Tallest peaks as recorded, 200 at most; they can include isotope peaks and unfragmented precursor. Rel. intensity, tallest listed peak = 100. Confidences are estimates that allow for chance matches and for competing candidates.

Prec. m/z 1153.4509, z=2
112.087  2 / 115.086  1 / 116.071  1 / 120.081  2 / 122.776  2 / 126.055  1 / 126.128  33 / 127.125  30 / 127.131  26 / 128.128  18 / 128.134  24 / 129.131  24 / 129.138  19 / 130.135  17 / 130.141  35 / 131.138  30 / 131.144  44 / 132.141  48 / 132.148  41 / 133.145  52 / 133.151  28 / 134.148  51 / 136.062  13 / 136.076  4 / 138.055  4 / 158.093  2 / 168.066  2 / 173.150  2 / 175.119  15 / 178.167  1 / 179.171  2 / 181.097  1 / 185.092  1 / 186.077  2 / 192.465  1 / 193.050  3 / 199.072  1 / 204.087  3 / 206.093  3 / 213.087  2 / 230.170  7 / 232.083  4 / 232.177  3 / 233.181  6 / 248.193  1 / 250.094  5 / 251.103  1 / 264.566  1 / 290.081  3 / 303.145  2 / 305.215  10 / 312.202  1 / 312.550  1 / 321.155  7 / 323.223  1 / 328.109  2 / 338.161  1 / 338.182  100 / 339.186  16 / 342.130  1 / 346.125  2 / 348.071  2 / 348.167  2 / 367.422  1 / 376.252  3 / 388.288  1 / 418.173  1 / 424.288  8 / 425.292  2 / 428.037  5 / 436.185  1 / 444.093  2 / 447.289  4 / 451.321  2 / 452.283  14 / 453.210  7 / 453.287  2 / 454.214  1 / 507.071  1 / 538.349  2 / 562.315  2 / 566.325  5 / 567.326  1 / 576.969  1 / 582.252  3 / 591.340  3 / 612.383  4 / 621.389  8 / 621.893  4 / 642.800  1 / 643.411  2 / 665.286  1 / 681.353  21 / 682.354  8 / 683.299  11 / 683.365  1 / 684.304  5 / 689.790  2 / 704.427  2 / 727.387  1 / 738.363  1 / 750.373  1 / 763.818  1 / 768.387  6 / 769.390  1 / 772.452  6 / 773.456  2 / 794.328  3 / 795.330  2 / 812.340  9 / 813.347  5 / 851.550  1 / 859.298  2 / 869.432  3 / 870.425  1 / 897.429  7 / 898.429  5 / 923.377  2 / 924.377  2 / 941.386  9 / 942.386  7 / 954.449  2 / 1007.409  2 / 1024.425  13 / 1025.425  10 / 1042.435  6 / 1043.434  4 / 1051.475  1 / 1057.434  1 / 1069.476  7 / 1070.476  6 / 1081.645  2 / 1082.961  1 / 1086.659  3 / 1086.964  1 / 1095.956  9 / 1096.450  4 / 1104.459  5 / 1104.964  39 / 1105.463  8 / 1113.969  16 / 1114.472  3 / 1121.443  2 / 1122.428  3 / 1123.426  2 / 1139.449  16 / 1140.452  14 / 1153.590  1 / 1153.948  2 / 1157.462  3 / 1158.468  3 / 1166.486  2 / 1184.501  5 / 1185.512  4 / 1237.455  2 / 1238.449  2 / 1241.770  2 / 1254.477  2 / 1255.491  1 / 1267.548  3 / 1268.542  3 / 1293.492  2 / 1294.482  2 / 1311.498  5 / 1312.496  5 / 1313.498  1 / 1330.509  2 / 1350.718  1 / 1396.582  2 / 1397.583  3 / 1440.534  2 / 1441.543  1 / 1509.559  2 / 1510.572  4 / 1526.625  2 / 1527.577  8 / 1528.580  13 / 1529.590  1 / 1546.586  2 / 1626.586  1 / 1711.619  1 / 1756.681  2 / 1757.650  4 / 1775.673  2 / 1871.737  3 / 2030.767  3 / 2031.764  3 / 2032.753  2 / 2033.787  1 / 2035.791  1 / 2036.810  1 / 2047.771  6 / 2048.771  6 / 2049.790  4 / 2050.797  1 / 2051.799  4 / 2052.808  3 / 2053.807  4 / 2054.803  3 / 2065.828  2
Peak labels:
112.087,imm. R-NH3
120.081,imm. F
126.128,tag reporter
127.125,tag reporter
127.131,tag reporter
128.128,tag reporter
128.134,tag reporter
129.131,tag reporter
129.138,tag reporter
130.135,tag reporter
130.141,tag reporter
131.138,tag reporter
131.144,tag reporter
132.141,tag reporter
132.148,tag reporter
133.145,tag reporter
133.151,tag reporter
134.148,tag reporter
136.076,imm. Y
158.093,y1-NH3
175.119,y1
305.215,intact tag
321.155,y2-NH3
338.182,y2
339.186,y2 isotope
346.125,int. TED
424.288,a1
425.292,a1 isotope
436.185,y3-NH3
452.283,b1
453.210,y3
453.287,b1 isotope
454.214,y3 isotope
566.325,b2
567.326,b2 isotope
582.252,y4
665.286,y5-H2O
681.353,b3
682.354,b3 isotope
683.299,y5
684.304,y5 isotope
750.373,b4-H2O
768.387,b4
769.390,b4 isotope
794.328,y6-H2O
795.330,y6-H2O isotope
812.340,y6
813.347,y6 isotope
869.432,a5
897.429,b5
898.429,b5 isotope
923.377,y7-H2O
924.377,y7-H2O isotope
941.386,y7
942.386,y7 isotope
954.449,b6
1024.425,y8-H3PO4
1025.425,y8-H3PO4 isotope
1051.475,b7-H2O
1069.476,b7
1070.476,b7 isotope
1104.459,p-H3PO4 2+
1139.449,y9-H3PO4
1140.452,y9-H3PO4 isotope
1166.486,b8-H2O
1184.501,b8
1185.512,b8 isotope
1254.477,y10-H3PO4
1255.491,y10-H3PO4 isotope
1267.548,b9-H3PO4
1268.542,b9-H3PO4 isotope
1311.498,y11-H3PO4
1312.496,y11-H3PO4 isotope
1313.498,y11-H3PO4 2nd isotope
1396.582,b10-H3PO4
1397.583,b10-H3PO4 isotope
1440.534,y12-H3PO4
1441.543,y12-H3PO4 isotope
1527.577,y13-H3PO4
1528.580,y13-H3PO4 isotope
1529.590,y13-H3PO4 2nd isotope
Matches: {"[TMTpro]-FNDSEGDDT[Phospho]EETEDYR": "very strong"}
Formula: C85[13C]7H134N21[15N]2O44P; Theoretical neutral mass: 2304.8868 Da; Backbone bonds with an ion: 15 of 15; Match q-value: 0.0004; Species: Homo sapiens; Measured neutral mass: 2304.887 Da; Order not fixed by the main ion series: none

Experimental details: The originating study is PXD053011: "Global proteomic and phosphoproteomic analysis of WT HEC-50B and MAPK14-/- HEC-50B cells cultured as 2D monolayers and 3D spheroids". Organism: Homo sapiens. Conditions of this sample: strain: HEC-50B; material: cells; time: 12 days culture; extract: phosphopeptides (Fe-NTA enrichment); mixed conditions: wild type and MAPK14 knockout, 2D monolayer and 3D spheroid; fraction: 2. Protease: trypsin. The measurements used Orbitrap Exploris 480 as the mass spectrometer and HCD for fragmentation.